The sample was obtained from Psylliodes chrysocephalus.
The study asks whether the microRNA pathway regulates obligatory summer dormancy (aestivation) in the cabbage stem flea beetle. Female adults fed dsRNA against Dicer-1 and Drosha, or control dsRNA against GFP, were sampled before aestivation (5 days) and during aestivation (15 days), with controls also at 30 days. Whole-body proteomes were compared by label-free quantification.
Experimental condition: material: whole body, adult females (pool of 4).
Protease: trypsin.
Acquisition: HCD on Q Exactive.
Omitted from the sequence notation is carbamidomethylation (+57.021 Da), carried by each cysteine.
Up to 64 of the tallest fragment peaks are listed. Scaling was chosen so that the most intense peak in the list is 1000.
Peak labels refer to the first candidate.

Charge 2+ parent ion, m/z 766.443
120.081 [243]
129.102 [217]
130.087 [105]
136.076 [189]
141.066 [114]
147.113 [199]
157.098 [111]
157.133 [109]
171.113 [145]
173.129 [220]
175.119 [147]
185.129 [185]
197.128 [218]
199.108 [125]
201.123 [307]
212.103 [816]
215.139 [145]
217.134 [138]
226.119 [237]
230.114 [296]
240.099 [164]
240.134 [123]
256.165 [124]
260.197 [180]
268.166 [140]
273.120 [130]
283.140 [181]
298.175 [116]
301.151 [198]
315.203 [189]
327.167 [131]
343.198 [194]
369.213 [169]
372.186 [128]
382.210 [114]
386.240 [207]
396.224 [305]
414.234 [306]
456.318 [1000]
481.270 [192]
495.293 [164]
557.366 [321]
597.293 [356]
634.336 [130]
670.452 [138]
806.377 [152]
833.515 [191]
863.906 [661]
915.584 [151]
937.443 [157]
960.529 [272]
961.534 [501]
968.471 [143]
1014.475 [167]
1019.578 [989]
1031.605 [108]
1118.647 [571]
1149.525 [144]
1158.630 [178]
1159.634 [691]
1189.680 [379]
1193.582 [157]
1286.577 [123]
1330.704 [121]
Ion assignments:
147.11  y1 +K
260.20  y2 +L
456.32  y4 +PV
557.37  y5 +T
670.45  y6 +L
833.52  y7 +Y
1019.58  y9 +GE
1118.65  y10 +V
1189.68  y11 +A
230.11  b3 +GTA
343.20  b4 +L
414.23  b5 +A
129.10  y1-H2O
130.09  y1-NH3
141.07  b2-H2O
212.10  b3-H2O
396.22  b5-H2O
495.29  b6-H2O
315.20  a4
386.24  a5
157.10  VG internal
157.13  AL-CO internal
171.11  AV internal
185.13  AL internal
197.13  PV internal
199.11  TP internal
215.14  LT internal
256.17  ALA internal
298.18  TPV internal
136.08  imm. Y
Candidates, best first:
1. GTALAVGEYLTPVLK (very strong)
Cleavages seen: 10 of 14; Protein's organism: Psylliodes chrysocephalus